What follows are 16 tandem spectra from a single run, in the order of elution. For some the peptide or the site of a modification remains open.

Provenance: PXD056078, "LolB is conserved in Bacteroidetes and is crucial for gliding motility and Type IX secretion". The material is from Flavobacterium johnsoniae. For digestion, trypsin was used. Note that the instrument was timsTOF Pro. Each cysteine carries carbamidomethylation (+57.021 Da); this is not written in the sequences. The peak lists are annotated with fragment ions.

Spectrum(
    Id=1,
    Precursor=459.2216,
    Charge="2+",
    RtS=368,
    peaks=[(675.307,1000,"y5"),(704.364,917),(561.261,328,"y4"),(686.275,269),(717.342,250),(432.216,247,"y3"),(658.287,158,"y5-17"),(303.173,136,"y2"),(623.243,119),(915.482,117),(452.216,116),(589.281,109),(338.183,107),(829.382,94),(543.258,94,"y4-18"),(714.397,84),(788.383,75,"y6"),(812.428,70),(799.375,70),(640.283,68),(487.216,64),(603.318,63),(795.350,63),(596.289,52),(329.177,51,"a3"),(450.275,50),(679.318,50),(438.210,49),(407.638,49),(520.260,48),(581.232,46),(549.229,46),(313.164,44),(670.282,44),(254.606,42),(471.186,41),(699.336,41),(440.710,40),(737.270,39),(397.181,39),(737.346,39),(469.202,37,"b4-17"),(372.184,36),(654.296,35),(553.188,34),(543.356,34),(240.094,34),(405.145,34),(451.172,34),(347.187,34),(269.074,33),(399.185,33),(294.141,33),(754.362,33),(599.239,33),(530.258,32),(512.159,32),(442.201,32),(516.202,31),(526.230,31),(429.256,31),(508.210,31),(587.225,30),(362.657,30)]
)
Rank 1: ELNEEQR, probability 0.90
Backbone bonds with an ion: 5 of 6; Protein: Uncharacterized protein (Fjoh_4154, A5FCA6); Observed mass: 916.429 Da; Order not shown by the fragments: Q6-R7

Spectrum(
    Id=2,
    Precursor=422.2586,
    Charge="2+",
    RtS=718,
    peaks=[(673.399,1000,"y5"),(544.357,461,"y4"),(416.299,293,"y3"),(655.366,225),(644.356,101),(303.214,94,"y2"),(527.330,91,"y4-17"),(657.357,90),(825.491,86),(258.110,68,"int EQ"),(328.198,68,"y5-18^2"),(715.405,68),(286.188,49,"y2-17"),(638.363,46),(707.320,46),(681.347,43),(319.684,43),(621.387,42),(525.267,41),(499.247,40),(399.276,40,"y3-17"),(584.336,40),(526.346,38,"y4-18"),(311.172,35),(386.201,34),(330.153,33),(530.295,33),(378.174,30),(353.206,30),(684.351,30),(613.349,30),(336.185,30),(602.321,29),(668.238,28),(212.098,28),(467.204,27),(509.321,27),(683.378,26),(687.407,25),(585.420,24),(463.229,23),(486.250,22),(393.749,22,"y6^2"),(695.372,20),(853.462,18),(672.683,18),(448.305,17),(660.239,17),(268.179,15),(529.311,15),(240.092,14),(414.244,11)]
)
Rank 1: GIEQIKR, probability 0.95
Backbone bonds with an ion: 5 of 6; Protein: Glycosyltransferase involved in cell wall bisynthesis (SAMN05444388_105258, A0A1M5P838); Observed mass: 842.503 Da; Order not shown by the fragments: K6-R7

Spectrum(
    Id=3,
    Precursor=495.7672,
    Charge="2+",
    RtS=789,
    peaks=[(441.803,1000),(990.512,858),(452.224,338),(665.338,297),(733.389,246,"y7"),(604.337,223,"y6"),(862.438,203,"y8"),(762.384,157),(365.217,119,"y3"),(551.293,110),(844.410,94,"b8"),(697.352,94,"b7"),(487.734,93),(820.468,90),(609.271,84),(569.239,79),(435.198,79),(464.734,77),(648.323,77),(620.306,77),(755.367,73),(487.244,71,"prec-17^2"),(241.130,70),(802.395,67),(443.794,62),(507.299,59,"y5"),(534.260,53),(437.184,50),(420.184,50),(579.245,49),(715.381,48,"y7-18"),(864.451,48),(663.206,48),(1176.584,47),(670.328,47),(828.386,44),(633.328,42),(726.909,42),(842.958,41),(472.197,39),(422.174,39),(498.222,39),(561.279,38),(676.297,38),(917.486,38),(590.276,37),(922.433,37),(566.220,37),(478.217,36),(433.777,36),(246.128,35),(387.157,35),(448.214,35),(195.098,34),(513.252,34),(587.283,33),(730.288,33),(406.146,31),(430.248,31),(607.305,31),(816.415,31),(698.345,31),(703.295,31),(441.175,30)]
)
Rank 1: KEEPAAAFK, probability 0.95
Backbone bonds with an ion: 7 of 8; Protein: Hypothetical lipoprotein (Fjoh_2036, A5FIA1); Observed mass: 989.520 Da; Order not shown by the fragments: none

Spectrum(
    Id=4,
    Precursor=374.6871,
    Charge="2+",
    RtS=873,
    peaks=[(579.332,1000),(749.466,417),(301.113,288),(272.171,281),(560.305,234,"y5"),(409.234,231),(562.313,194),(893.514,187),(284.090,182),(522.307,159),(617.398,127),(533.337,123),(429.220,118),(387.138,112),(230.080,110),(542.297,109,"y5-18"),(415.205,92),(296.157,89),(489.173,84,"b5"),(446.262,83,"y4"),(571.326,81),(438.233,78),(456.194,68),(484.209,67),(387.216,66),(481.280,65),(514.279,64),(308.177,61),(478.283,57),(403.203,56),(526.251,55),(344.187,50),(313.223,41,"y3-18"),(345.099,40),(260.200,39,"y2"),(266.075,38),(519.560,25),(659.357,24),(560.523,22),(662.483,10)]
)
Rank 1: GMNDALK, probability 0.45
Observed mass: 747.360 Da

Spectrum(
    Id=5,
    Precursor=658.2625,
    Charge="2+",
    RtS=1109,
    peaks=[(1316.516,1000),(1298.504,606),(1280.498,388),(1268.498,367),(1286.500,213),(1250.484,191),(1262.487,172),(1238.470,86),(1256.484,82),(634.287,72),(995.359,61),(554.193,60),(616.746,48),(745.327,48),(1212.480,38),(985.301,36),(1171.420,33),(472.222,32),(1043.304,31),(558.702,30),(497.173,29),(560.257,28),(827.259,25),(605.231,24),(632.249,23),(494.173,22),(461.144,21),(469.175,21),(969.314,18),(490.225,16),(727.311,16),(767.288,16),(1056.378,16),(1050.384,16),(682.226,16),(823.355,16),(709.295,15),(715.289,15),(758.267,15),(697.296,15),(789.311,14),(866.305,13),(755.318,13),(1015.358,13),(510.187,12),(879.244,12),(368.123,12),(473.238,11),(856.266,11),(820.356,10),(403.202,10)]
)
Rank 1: no reliable match
Observed mass: 1314.510 Da

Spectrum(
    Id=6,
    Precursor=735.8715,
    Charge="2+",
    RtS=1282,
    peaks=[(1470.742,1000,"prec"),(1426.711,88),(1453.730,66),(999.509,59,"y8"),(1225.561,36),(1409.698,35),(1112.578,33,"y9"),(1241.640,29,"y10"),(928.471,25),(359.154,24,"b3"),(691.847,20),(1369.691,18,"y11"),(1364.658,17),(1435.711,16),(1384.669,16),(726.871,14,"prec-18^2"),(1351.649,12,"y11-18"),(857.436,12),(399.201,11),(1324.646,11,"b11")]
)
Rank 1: TQEIGLEMQFFK, probability 0.90
Backbone bonds with an ion: 5 of 11; Protein: TonB-linked outer membrane protein, SusC/RagA family (SAMN05444388_103393, A0A1M5LAZ5); Observed mass: 1469.728 Da; Order not shown by the fragments: G5-F11

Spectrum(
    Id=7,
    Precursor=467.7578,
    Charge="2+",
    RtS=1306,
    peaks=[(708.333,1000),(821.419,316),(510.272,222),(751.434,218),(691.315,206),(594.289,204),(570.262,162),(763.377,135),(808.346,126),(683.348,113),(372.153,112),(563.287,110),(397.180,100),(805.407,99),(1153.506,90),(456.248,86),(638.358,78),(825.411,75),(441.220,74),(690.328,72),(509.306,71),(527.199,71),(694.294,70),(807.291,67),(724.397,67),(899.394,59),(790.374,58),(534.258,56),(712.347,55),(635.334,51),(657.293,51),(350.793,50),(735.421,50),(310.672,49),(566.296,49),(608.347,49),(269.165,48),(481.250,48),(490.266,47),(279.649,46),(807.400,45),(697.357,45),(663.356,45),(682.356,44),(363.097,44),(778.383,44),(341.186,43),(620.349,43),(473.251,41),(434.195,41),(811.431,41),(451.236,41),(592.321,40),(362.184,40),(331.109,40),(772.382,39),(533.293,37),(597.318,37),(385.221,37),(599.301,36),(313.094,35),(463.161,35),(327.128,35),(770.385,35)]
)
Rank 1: unidentified
Observed mass: 933.501 Da

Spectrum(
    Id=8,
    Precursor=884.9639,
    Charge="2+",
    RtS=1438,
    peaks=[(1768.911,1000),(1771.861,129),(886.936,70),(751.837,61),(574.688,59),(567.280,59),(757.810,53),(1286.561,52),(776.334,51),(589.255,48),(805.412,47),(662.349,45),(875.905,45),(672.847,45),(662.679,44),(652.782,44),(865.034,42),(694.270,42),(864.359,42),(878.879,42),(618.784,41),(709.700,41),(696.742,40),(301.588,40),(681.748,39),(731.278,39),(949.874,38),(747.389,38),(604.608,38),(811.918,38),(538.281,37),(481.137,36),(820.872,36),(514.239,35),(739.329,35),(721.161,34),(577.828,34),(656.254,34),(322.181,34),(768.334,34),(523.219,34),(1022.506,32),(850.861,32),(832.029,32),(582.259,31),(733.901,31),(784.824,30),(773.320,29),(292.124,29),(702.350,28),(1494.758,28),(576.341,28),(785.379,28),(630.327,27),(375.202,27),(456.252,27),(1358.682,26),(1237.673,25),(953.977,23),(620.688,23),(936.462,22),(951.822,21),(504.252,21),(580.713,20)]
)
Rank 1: no confident match
Observed mass: 1767.913 Da

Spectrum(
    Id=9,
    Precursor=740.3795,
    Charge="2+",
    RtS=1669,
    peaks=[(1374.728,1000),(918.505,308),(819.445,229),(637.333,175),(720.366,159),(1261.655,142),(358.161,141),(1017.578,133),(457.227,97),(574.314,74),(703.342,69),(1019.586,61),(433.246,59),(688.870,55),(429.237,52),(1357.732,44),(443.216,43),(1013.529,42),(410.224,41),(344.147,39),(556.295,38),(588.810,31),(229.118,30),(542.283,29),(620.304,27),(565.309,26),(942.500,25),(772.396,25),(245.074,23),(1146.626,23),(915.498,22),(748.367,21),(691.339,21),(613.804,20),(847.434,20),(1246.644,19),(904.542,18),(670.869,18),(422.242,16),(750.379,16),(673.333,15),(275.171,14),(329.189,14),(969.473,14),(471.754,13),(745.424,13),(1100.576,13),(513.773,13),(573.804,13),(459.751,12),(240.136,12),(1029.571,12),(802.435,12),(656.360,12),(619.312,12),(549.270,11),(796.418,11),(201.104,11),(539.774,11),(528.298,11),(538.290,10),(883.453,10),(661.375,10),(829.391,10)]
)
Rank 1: not identified
Observed mass: 1478.744 Da

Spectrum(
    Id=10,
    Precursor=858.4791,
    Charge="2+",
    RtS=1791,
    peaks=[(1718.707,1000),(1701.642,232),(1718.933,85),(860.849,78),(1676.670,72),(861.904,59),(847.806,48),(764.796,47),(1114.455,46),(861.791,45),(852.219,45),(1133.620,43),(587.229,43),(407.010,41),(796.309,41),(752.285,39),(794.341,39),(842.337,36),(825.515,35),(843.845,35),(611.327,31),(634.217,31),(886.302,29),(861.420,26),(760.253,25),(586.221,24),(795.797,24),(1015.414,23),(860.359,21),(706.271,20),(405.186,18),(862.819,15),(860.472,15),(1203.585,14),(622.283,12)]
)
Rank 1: unknown
Observed mass: 1714.944 Da

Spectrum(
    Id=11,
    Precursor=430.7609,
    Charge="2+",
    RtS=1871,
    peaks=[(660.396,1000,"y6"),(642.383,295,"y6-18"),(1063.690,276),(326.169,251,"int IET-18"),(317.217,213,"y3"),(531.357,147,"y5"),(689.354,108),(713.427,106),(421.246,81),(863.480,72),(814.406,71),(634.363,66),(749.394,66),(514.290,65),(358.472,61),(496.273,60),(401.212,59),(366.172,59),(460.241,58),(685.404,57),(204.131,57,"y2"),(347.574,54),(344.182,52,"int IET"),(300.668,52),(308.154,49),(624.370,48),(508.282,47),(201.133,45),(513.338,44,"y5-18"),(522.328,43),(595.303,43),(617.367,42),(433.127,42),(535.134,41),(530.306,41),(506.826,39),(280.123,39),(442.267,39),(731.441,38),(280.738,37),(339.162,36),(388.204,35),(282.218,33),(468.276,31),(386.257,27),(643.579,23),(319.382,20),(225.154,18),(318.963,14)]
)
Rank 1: SIETLIGK, probability 0.70
Observed mass: 859.507 Da

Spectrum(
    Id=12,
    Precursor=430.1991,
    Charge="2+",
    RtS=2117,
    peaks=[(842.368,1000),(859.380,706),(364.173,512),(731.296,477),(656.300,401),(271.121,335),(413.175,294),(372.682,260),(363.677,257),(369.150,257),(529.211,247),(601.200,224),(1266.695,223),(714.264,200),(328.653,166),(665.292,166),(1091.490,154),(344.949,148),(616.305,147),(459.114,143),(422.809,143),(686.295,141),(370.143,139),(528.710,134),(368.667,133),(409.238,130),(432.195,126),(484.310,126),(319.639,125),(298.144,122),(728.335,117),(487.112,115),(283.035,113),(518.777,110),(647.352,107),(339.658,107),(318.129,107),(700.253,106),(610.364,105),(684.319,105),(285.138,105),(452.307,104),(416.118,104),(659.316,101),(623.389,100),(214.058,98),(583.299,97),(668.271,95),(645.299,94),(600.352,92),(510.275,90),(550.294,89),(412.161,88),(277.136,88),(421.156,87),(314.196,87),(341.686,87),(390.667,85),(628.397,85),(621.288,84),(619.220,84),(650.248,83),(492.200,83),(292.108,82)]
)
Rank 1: no reliable match
Observed mass: 858.384 Da

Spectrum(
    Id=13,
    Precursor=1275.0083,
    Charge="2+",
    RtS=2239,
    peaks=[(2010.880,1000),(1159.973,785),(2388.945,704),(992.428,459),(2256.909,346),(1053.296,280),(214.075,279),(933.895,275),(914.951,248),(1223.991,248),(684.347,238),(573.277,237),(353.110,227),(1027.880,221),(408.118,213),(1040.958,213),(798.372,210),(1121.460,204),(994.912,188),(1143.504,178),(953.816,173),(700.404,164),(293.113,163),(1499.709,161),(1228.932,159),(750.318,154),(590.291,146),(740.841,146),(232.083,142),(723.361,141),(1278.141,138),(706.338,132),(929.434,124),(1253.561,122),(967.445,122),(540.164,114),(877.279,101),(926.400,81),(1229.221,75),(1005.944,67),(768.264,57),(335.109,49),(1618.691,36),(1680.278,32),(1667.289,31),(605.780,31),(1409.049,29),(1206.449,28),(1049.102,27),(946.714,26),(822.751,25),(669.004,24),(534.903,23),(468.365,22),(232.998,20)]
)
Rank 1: not identified
Observed mass: 2548.002 Da

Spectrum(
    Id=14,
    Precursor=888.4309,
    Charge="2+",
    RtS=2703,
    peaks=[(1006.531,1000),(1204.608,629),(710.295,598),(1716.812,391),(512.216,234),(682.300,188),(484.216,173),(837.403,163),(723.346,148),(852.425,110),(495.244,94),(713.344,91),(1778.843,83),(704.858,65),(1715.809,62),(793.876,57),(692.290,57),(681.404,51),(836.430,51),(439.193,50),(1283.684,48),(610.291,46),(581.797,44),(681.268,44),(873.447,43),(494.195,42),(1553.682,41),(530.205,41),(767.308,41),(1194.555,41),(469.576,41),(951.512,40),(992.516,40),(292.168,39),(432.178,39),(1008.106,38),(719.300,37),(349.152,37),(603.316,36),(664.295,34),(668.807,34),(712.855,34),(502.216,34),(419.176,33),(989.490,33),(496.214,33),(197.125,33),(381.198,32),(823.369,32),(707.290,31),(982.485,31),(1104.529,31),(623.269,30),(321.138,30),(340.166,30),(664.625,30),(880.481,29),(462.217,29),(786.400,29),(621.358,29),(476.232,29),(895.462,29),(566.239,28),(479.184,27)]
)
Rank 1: no reliable match
Observed mass: 1774.847 Da

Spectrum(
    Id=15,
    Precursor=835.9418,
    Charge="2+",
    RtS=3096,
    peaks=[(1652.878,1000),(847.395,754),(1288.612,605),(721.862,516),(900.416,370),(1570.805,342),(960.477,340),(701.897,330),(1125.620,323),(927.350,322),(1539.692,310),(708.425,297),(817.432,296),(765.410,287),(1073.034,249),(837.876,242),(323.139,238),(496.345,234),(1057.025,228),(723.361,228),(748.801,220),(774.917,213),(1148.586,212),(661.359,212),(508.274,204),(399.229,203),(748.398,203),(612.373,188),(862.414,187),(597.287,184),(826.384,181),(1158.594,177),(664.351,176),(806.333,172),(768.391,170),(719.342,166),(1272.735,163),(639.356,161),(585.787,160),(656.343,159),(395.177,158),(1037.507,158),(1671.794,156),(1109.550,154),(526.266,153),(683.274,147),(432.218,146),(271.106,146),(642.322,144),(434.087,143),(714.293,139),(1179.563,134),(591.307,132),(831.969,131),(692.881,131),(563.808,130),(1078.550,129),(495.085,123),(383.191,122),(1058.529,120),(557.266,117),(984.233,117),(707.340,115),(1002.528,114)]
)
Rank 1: unknown
Observed mass: 1669.869 Da

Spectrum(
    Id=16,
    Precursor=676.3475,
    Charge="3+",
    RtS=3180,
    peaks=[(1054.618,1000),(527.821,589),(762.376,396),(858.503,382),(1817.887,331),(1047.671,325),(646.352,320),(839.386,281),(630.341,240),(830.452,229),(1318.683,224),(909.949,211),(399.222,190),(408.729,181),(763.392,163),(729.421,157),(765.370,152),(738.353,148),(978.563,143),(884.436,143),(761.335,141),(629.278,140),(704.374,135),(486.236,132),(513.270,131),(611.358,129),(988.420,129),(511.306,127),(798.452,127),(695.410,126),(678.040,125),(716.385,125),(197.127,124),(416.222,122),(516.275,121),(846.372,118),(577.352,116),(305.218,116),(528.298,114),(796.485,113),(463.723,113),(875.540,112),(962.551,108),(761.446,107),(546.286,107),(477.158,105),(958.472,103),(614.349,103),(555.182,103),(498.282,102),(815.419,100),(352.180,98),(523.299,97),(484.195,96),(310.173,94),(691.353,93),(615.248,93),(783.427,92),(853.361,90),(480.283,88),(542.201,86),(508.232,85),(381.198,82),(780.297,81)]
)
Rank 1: not identified
Observed mass: 2026.021 Da